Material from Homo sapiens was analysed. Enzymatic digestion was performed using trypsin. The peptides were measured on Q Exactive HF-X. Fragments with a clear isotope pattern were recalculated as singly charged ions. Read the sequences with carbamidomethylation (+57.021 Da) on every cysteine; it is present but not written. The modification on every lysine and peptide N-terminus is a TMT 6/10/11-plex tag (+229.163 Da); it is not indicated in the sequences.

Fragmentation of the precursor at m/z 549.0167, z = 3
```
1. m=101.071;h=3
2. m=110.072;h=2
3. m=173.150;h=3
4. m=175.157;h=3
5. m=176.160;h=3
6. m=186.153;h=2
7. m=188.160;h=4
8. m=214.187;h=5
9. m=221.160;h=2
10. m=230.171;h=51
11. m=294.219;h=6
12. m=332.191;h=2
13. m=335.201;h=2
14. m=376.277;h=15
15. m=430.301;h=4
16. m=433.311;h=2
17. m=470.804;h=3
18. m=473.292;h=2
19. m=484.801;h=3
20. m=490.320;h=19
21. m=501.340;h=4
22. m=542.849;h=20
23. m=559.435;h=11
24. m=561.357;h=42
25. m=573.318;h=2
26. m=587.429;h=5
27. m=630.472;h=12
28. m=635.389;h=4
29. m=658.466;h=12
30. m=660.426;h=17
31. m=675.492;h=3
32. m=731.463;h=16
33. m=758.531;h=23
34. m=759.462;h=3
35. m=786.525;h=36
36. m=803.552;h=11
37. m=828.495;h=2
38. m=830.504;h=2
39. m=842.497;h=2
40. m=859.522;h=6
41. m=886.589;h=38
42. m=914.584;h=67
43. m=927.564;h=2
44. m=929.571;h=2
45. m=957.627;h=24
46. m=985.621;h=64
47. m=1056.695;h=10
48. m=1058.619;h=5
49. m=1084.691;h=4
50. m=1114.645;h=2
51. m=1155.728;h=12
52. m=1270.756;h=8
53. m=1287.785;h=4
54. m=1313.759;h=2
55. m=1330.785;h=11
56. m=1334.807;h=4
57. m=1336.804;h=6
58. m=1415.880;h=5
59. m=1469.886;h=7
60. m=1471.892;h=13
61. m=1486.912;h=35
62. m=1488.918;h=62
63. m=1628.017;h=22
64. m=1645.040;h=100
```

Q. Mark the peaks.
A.
101.071  immonium Q
230.171  intact tag
294.219  b1++
376.277  y1
473.292  y2-NH3
484.801  b5-NH3++
490.320  y2
542.849  b6++
559.435  a1
561.357  y3
587.429  b1
630.472  a2
635.389  b8++
658.466  b2
660.426  y4
731.463  y5
758.531  a3
786.525  b3
842.497  y6-NH3
859.522  y6
886.589  a4
914.584  b4
957.627  a5
985.621  b5
1056.695  a6
1058.619  y8
1084.691  b6
1155.728  b7
1645.040  p

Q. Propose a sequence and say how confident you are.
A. KAQQAVANK
Certainty: 99%
Runners-up: none